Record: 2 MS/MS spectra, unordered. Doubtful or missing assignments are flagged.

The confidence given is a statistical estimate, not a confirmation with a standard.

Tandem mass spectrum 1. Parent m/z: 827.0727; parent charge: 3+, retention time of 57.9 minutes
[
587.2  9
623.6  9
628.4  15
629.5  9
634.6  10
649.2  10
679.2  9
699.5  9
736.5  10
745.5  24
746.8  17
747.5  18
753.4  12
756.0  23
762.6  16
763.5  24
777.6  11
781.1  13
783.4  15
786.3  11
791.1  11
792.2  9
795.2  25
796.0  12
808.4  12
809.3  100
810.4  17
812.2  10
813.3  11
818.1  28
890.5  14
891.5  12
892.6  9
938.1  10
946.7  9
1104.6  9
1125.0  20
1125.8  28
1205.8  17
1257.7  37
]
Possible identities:
1) TEIDKPSQM(ox)QVTDVQDNSISVK via the M+1 peak: tentative, 55%
2) TEIDKPSQM(ox)Q(deam)VTDVQDNSISVK: speculative, 10%
3) TEIDKPSQ(deam)M(ox)QVTDVQDNSISVK: speculative, 5%
Ion assignments for the first candidate: 587.2 b_5+ | 679.2 b_12-H2O++ | 745.5 b_13++ or y_7-NH3+ | 762.6 y_7+ | 795.2 b_14++ | 890.5 y_8+ | 946.7 y_17++ | 1104.6 y_10+ | 1125.0 y_20++ | 1205.8 y_11+

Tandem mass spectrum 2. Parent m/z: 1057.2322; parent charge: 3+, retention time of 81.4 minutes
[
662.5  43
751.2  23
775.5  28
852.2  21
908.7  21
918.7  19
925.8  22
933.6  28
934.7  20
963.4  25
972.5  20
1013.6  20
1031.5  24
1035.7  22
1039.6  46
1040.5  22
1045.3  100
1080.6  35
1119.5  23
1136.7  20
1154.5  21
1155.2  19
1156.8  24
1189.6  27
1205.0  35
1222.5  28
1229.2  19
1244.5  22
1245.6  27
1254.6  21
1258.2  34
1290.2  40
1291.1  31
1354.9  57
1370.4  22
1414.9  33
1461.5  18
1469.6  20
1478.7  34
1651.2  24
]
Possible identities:
1) NVQALEIELQSQLALKQ(deam)SLEASLAETEGR: speculative, 30%
2) NVQALEIELQ(deam)SQLALKQSLEASLAETEGR: speculative, 30%
3) NVQALEIELQSQ(deam)LALKQSLEASLAETEGR: speculative, 15%
4) NVQALEIELQSQLALKQSLEASLAETEGR via the M+1 peak: speculative, 10%
Ion assignments for the first candidate: 662.5 y_6+ | 775.5 y_7+ | 933.6 y_9+ | 934.7 y_9+ isotope | 1080.6 y_20++ | 1119.5 b_20++ | 1258.2 y_23++ | 1290.2 b_24++ | 1354.9 b_25++ | 1370.4 y_25-H2O++ | 1414.9 y_26++ | 1478.7 y_27++ | 1651.2 b_15+

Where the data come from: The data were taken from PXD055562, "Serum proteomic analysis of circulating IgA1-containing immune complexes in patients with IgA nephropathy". The sample was obtained from Homo sapiens. Digestion: trypsin. The instrument in this experiment was LTQ Orbitrap Velos. Fragment m/z values are accurate only to about 0.5.